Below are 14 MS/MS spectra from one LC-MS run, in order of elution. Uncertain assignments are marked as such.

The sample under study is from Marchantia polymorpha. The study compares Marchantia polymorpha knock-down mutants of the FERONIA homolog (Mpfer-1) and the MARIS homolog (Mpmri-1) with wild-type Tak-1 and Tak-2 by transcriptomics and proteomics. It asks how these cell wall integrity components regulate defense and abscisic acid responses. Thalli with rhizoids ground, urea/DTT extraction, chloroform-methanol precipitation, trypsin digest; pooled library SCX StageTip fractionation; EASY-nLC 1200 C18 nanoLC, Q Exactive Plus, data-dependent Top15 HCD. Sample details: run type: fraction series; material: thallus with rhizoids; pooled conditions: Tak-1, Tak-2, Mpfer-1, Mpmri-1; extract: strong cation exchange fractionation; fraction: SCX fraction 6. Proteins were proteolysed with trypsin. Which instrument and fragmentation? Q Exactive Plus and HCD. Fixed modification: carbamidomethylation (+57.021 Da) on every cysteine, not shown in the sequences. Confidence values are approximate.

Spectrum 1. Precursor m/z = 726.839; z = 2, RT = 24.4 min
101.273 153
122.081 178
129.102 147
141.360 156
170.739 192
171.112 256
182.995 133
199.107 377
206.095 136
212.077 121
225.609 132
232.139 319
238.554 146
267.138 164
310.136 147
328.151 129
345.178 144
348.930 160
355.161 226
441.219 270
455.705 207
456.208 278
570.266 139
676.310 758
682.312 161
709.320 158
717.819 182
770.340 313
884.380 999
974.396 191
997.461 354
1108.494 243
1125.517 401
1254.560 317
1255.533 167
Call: TPEQINAEEHER
P(correct): 99%
Elemental formula: C59H93N19O24 | Calculated monoisotopic mass: 1451.6641 Da | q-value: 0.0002 | From protein: Uncharacterized protein (AXG93_107s1260, A0A176WJA8) | Taxon: Marchantia polymorpha | Neutral mass: 1451.663 Da | Order not fixed by the main ion series: A7-E8, H10-R12
Ions assigned:
884.380 → y7
676.310 → y11++
1125.517 → y9
199.107 → b2
997.461 → y8
1254.560 → y10
770.340 → y6
456.208 → b4
441.219 → y3
171.112 → a2
1108.494 → y9-NH3
355.161 → int(PEQ)
310.136 → b3-H2O
570.266 → y4
328.151 → b3

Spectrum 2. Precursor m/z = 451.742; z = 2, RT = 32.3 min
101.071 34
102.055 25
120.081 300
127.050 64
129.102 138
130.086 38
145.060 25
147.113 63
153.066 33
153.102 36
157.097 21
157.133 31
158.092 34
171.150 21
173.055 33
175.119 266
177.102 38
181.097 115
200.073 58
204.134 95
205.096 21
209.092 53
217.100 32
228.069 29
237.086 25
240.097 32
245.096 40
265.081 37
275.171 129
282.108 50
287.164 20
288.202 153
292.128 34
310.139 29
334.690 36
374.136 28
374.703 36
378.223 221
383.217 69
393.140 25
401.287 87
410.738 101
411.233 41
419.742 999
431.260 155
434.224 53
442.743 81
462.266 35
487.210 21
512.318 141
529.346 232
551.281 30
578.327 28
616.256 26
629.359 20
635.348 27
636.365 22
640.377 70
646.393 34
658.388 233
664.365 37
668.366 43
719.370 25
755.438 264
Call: M[Oxidation]PEQLIR
P(correct): 98%
Elemental formula: C38H67N11O12S | Calculated monoisotopic mass: 901.4691 Da | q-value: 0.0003 | Neutral mass: 901.469 Da | Order not fixed by the main ion series: none
Ions assigned:
419.742 → precursor-CH4SO++
175.119 → y1
755.438 → y6
658.388 → y5
529.346 → y4
378.223 → y6++
288.202 → y2
512.318 → y4-NH3
181.097 → b2-CH4SO
401.287 → y3
640.377 → y5-H2O
245.096 → b2
664.365 → b6-CH4SO
101.071 → imm(Q)
158.092 → y1-NH3
217.100 → a2
551.281 → b5-CH4SO
310.139 → b3-CH4SO
374.136 → b3
102.055 → imm(E)
Probably co-isolated: GDDKAETGFGVAGK, 3+, precursor 451.22. Ions: y1 147.113, b2 173.055, y2 204.134, y3 275.171, y5 431.260, y6 578.327, b6 616.256, y7 635.348

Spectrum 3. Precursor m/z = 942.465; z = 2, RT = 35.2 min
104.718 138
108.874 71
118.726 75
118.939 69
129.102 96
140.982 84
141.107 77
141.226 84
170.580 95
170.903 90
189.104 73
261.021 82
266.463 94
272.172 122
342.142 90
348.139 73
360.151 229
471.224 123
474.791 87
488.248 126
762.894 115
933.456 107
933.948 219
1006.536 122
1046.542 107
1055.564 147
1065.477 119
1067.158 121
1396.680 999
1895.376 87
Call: TGNSKPEDSAQNGAAALPR
P(correct): 60%
Neutral mass: 1882.915 Da
Ions assigned:
1396.680 → y14
360.151 → b4
933.948 → precursor-NH3++
1055.564 → y11
488.248 → b5
471.224 → b5-NH3
272.172 → y2
762.894 → y15++
933.456 → precursor-H2O++
342.142 → b4-H2O

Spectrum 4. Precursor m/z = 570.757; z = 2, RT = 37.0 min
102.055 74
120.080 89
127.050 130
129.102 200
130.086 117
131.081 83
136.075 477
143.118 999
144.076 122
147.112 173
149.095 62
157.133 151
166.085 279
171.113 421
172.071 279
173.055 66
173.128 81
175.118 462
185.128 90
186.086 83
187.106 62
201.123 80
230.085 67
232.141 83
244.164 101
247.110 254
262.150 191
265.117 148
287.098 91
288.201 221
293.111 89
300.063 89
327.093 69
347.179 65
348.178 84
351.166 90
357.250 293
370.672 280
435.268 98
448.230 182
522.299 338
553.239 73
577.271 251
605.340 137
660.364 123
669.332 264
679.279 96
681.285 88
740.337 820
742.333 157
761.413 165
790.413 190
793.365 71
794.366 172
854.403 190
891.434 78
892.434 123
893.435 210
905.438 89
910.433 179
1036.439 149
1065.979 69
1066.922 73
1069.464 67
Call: NGDGQM[Oxidation]SFLR
P(correct): 99%
Elemental formula: C46H73N15O17S | Calculated monoisotopic mass: 1139.5030 Da | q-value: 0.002 | From protein: CCR4-NOT transcription complex subunit 1-like (AXG93_4421s1330, A0A176WFJ4) | Taxon: Marchantia polymorpha | Neutral mass: 1139.499 Da | Order not fixed by the main ion series: N1-G2, G4-Q5
Ions assigned:
175.118 → y1
522.299 → y4
172.071 → b2
669.332 → y5
288.201 → y2
854.403 → y7
790.413 → y7-CH4SO
605.340 → y5-CH4SO
144.076 → a2
435.268 → y3
287.098 → b3
905.438 → y8-CH4SO
120.080 → imm(F)
327.093 → b4-NH3

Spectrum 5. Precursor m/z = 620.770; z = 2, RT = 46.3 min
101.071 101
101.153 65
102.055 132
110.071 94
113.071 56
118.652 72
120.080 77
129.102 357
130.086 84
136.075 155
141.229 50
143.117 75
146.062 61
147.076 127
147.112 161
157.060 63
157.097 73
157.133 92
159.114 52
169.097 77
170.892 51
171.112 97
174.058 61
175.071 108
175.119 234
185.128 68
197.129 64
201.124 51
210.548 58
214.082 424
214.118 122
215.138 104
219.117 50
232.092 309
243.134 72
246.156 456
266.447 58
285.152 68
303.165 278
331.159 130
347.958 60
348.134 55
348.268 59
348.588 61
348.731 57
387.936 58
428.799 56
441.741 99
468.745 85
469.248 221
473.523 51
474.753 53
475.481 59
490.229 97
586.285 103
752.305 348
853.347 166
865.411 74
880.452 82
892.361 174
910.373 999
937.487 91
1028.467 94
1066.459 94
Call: SSGVGTMMEDAR
P(correct): 99%
Elemental formula: C47H81N15O20S2 | Calculated monoisotopic mass: 1239.5224 Da | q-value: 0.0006 | From protein: TPX2 C-terminal domain-containing protein (AXG93_517s1340, A0A176VI50) | Taxon: Marchantia polymorpha | Neutral mass: 1239.525 Da | Order not fixed by the main ion series: E9-D10
Ions assigned:
910.373 → y8
246.156 → y2
214.082 → b3-H2O
129.102 → int(GV-CO)
752.305 → y6
232.092 → b3
303.165 → a4
175.119 → y1
892.361 → y8-H2O
853.347 → y7
102.055 → imm(E)
331.159 → b4
147.076 → a2
214.118 → int(GVG)
175.071 → b2
490.229 → y4
1066.459 → y10
157.097 → int(GV)
157.060 → b2-H2O

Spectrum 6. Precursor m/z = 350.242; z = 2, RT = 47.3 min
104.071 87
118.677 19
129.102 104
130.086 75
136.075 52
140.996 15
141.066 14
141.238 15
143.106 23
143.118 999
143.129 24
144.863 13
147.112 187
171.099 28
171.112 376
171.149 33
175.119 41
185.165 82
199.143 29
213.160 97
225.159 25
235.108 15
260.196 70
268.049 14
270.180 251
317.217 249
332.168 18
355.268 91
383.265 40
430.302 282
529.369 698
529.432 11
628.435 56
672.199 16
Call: AVVLGIK
P(correct): 99%
Elemental formula: C33H62N8O8 | Calculated monoisotopic mass: 698.4691 Da | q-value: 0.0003 | From protein: Uncharacterized protein (AXG93_313s1050, A0A176VD22) | Taxon: Marchantia polymorpha | Neutral mass: 698.469 Da | Order not fixed by the main ion series: none
Ions assigned:
143.118 → a2
529.369 → y5
171.112 → b2
430.302 → y4
270.180 → b3
317.217 → y3
147.112 → y1
129.102 → y1-H2O
213.160 → int(VL)
355.268 → a4
185.165 → int(VL-CO)
130.086 → y1-NH3
260.196 → y2
628.435 → y6
383.265 → b4
171.149 → int(VV-CO)
199.143 → int(VV)

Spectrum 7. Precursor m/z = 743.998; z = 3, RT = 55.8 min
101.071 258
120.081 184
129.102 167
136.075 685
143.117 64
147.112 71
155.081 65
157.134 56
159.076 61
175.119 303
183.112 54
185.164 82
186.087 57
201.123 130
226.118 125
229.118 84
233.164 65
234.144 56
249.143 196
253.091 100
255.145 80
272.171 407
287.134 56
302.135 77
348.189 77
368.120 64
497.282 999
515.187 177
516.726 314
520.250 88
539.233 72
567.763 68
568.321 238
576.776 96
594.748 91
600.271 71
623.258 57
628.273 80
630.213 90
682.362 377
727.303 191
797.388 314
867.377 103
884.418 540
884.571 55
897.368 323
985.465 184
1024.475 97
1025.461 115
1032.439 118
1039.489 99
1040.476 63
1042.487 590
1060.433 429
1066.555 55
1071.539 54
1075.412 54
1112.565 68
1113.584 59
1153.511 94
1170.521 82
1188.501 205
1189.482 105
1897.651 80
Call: LDFDHDPGYQGTSDNAPQPR
P(correct): 99%
Elemental formula: C95H136N28O35 | Calculated monoisotopic mass: 2228.9723 Da | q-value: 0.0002 | Neutral mass: 2228.972 Da | Order not fixed by the main ion series: L1-D2, F3-H5, D6-G8, P17-Q18
Ions assigned:
497.282 → y4
136.075 → imm(Y)
1042.487 → y10
884.418 → y8
1060.433 → b9
272.171 → y2
682.362 → y6
897.368 → b8
797.388 → y7
175.119 → y1
101.071 → imm(Q)
568.321 → y5
1188.501 → b10
249.143 → y4++
120.081 → imm(F)
985.465 → y9
515.187 → int(DFDH)
201.123 → a2
226.118 → int(PQ)
1032.439 → a9
1025.461 → y10-NH3
253.091 → int(DH)
1024.475 → y10-H2O
576.776 → y11-H2O++
1153.511 → y11-NH3
594.748 → b10++
229.118 → b2
255.145 → y2-NH3
628.273 → b5
348.189 → a3
155.081 → int(PG)
368.120 → int(DHD)
159.076 → int(GT)
623.258 → b11++
186.087 → int(QG)
287.134 → int(QGT)

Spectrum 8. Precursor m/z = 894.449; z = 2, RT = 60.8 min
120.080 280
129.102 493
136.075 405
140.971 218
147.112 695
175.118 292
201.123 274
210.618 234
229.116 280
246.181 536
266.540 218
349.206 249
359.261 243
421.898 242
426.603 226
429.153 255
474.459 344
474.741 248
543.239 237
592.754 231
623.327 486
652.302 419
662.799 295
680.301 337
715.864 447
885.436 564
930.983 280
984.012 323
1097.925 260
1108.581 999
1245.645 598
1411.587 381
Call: DLENAHGGAGVYSASLVK
P(correct): 90%
Elemental formula: C77H122N22O27 | Calculated monoisotopic mass: 1786.8850 Da | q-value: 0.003 | Neutral mass: 1786.883 Da | Order not fixed by the main ion series: D1-L2, N4-A5, G7-Y12, S13-S15
Ions assigned:
1108.581 → y12
147.112 → y1
1245.645 → y13
885.436 → precursor-H2O++
246.181 → y2
129.102 → y1-H2O
623.327 → y13++
715.864 → y15++
652.302 → a6
136.075 → imm(Y)
1411.587 → b15-H2O
680.301 → b6
662.799 → b14-H2O++
229.116 → b2
201.123 → a2
359.261 → y3
543.239 → b5
592.754 → b12++

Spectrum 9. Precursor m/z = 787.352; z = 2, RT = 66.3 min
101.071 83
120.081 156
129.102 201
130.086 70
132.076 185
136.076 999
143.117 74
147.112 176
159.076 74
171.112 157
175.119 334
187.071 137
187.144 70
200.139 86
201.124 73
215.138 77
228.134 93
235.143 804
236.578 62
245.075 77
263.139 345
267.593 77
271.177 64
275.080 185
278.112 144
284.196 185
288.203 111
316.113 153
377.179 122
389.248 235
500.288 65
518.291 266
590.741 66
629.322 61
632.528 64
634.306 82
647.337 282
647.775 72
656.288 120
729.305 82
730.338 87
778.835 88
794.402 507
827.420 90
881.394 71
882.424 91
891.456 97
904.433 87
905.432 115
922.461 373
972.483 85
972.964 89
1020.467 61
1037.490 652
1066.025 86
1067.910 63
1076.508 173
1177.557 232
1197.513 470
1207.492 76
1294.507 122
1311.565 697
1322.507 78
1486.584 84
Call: VYNCDQFEETLR
P(correct): 99%
Elemental formula: C67H100N18O24S | Calculated monoisotopic mass: 1572.6879 Da | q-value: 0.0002 | From protein: Uncharacterized protein (AXG93_2727s1260, A0A176VBY7) | Taxon: Marchantia polymorpha | Neutral mass: 1572.689 Da | Order not fixed by the main ion series: V1-Y2
Ions assigned:
136.076 → imm(Y)
235.143 → a2
1311.565 → y10
1037.490 → y8
794.402 → y6
1197.513 → y9
922.461 → y7
263.139 → b2
175.119 → y1
647.337 → y5
518.291 → y4
389.248 → y3
275.080 → int(NC)
120.081 → imm(F)
278.112 → int(YN)
377.179 → b3
656.288 → y10++
905.432 → y7-NH3
288.203 → y2
778.835 → precursor-NH3++
101.071 → imm(Q)
729.305 → y11-NH3++
215.138 → int(TL)
647.775 → y10-NH3++
187.144 → int(TL-CO)
590.741 → y9-NH3++
500.288 → y4-H2O
271.177 → y2-NH3
629.322 → y5-H2O
1020.467 → y8-NH3

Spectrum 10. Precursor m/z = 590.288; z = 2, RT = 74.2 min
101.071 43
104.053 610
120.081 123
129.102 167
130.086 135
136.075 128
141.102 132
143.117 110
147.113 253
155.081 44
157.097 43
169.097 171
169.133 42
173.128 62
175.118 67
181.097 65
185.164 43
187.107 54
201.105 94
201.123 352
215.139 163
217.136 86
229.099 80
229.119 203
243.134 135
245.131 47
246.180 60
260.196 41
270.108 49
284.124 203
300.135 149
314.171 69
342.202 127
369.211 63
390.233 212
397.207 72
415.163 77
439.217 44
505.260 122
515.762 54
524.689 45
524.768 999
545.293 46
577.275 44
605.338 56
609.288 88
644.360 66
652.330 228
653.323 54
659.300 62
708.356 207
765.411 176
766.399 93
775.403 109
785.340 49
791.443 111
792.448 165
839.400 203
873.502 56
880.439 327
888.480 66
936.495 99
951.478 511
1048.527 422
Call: MPADLFDGSVK
P(correct): 99%
Elemental formula: C52H82N12O17S | Calculated monoisotopic mass: 1178.5642 Da | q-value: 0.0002 | Neutral mass: 1178.561 Da | Order not fixed by the main ion series: G8-S9
Ions assigned:
524.768 → y10++
104.053 → imm(M)
951.478 → y9
1048.527 → y10
201.123 → int(DL-CO)
880.439 → y8
147.113 → y1
652.330 → y6
390.233 → y4
284.124 → int(PAD)
229.119 → int(DL)
765.411 → y7
169.097 → int(PA)
129.102 → y1-H2O
300.135 → b3
130.086 → y1-NH3
141.102 → int(PA-CO)
120.081 → imm(F)
505.260 → y5
201.105 → a2
229.099 → b2
415.163 → b4
397.207 → int(PADL)
659.300 → int(PADLFD)
246.180 → y2
515.762 → y10-H2O++
187.107 → int(SV)

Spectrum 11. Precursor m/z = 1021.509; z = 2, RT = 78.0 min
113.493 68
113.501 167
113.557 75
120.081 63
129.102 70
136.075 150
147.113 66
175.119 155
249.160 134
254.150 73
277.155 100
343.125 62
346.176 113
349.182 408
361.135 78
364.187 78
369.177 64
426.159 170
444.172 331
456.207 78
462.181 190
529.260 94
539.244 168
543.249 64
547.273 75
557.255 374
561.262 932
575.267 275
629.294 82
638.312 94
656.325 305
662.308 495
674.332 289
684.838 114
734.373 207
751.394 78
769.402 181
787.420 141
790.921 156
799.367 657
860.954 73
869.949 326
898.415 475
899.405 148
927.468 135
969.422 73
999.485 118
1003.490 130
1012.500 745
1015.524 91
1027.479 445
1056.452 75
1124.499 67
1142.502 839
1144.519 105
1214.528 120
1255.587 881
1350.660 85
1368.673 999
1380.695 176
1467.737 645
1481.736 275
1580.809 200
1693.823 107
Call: TSDGTIVLLDEVHTPDSSR
P(correct): 99%
Elemental formula: C85H140N24O34 | Calculated monoisotopic mass: 2040.9964 Da | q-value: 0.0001 | Neutral mass: 2041.003 Da | Order not fixed by the main ion series: T1-S2, E11-V12, P15-D16
Ions assigned:
1368.673 → y12
561.262 → y5
1255.587 → y11
1142.502 → y10
1012.500 → precursor-H2O++
799.367 → y7
1467.737 → y13
662.308 → y6
1027.479 → y9
349.182 → y3
557.255 → b6-H2O
444.172 → b5-H2O
869.949 → y16++
656.325 → b7-H2O
674.332 → b7
575.267 → b6
1481.736 → b14
734.373 → y13++
1580.809 → y14
462.181 → b5
769.402 → b8-H2O
1380.695 → b13
790.921 → y14++
175.119 → y1
787.420 → b8
927.468 → y17++
684.838 → y12++
1693.823 → b16
1015.524 → b10
1350.660 → y12-H2O
361.135 → b4
547.273 → a6
1124.499 → y10-H2O
543.249 → y5-H2O
343.125 → b4-H2O

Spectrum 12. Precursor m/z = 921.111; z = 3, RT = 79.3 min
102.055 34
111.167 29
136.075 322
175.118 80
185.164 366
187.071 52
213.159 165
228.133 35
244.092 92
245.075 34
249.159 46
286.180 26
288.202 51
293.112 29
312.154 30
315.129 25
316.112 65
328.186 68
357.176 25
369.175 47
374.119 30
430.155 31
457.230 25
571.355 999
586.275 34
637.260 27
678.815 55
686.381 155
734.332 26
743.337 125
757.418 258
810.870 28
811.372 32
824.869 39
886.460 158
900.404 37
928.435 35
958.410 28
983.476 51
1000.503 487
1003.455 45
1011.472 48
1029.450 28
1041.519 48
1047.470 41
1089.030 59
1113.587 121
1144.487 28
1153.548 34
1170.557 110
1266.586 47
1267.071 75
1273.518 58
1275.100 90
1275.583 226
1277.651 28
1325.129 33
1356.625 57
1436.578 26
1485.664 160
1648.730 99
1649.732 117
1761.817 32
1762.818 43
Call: IVDEEGERLEGEEYINEADPSVLR
P(correct): 99%
Elemental formula: C117H185N31O46 | Calculated monoisotopic mass: 2760.3090 Da | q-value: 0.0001 | From protein: Cytochrome P450 (AXG93_4762s1110, A0A176W2W5) | Taxon: Marchantia polymorpha | Neutral mass: 2760.311 Da | Order not fixed by the main ion series: I1-V2, G6-R8, G11-E12, P20-V22
Ions assigned:
571.355 → y5
1000.503 → y9
185.164 → a2
136.075 → imm(Y)
757.418 → y7
213.159 → b2
1485.664 → b13
886.460 → y8
686.381 → y6
743.337 → b13++
1113.587 → y10
1649.732 → b14 13C
1170.557 → b10
1648.730 → b14
244.092 → int(NE)
175.118 → y1
328.186 → b3
316.112 → int(EEG)
1356.625 → b12
678.815 → b12++
187.071 → int(EG)
288.202 → y2
983.476 → y9-NH3
1041.519 → b9
1762.818 → b15 13C
824.869 → b14++
928.435 → b8
228.133 → int(IN)
102.055 → imm(E)
586.275 → b5
245.075 → int(DE)
1761.817 → b15
430.155 → int(NEAD)
374.119 → int(DEE)
293.112 → int(EY)
286.180 → y5++
734.332 → b13-H2O++
457.230 → b4
357.176 → int(INE)
315.129 → int(NEA)

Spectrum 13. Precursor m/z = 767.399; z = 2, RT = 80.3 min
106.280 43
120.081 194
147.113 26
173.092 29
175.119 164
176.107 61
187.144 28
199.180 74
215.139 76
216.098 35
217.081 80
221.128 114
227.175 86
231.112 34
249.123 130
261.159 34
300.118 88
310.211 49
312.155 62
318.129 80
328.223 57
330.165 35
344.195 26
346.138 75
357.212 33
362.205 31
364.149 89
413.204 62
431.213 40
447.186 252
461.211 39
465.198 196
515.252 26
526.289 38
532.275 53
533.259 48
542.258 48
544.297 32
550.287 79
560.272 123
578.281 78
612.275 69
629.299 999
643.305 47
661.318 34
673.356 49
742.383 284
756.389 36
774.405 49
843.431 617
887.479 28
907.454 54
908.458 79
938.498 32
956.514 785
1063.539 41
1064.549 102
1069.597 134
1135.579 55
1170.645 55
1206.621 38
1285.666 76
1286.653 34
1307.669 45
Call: FTDTILTLPAGNDR
P(correct): 99%
Elemental formula: C67H108N18O23 | Calculated monoisotopic mass: 1532.7835 Da | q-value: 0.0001 | Neutral mass: 1532.783 Da | Order not fixed by the main ion series: F1-T2, P9-A10, G11-D13
Ions assigned:
629.299 → y6
956.514 → y9
843.431 → y8
742.383 → y7
447.186 → b4-H2O
465.198 → b4
120.081 → imm(F)
175.119 → y1
1069.597 → y10
249.123 → b2
560.272 → b5-H2O
221.128 → a2
364.149 → b3
300.118 → int(TDT-H2O)
227.175 → int(IL)
217.081 → int(TD)
318.129 → int(TDT)
550.287 → a5
578.281 → b5
215.139 → int(TI)
1285.666 → y12
346.138 → b3-H2O
199.180 → int(IL-CO)
612.275 → y6-NH3
312.155 → int(DTI-H2O)
328.223 → int(TIL)
1170.645 → y11
774.405 → b7-H2O
673.356 → b6-H2O
310.211 → int(TIL-H2O)
431.213 → int(TDTI)
461.211 → y4
330.165 → int(DTI)
231.112 → b2-H2O
938.498 → y9-H2O
887.479 → b8-H2O
187.144 → int(TI-CO)

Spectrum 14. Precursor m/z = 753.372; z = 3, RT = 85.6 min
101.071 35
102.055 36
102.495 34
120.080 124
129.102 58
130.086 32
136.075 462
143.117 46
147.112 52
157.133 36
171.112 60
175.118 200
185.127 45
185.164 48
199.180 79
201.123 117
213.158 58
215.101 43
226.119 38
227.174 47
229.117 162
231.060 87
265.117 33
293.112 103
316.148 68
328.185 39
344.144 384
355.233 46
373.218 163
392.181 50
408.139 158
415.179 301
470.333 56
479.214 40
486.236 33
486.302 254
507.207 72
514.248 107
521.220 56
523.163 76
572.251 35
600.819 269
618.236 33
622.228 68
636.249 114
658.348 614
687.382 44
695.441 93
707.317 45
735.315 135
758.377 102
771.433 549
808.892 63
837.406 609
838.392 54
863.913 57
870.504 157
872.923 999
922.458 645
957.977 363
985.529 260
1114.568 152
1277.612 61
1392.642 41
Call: DDLAVAGTAEDVREELNGLDR
P(correct): 99%
Elemental formula: C92H152N28O38 | Calculated monoisotopic mass: 2257.0822 Da | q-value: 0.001 | Neutral mass: 2257.094 Da | Order not fixed by the main ion series: A9-D11, V12-E15, L16-D20
Ions assigned:
872.923 → y16++
922.458 → y17++
837.406 → y15++
344.144 → b3
957.977 → y18++
415.179 → b4
600.819 → y10++
175.118 → y1
229.117 → int(DL)
201.123 → int(DL-CO)
514.248 → b5
758.377 → y13++
231.060 → b2
316.148 → a3
808.892 → y14++
171.112 → int(AV)
863.913 → y16-H2O++
143.117 → int(AV-CO)
355.233 → int(LAVA)
185.127 → int(LA)
687.382 → y6
215.101 → int(DV)
102.055 → imm(E)
157.133 → int(LA-CO)